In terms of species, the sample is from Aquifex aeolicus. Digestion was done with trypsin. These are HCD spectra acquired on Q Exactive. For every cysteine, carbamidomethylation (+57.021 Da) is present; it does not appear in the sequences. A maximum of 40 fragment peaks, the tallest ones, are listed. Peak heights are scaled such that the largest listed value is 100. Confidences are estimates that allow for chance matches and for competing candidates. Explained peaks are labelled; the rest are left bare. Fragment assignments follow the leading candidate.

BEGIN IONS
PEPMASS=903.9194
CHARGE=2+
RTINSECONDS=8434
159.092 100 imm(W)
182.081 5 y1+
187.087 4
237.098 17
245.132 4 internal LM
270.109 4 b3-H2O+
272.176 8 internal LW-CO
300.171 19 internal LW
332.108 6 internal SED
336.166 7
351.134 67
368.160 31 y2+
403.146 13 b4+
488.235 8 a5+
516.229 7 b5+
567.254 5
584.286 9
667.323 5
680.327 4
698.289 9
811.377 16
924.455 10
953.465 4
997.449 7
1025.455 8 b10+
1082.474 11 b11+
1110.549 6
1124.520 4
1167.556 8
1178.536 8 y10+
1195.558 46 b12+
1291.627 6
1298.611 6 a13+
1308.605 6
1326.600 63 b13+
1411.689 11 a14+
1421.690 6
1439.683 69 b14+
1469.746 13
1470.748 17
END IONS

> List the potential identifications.
ASEDILGSHDGLMLWY
Confidence: 0.99
Competing matches: none close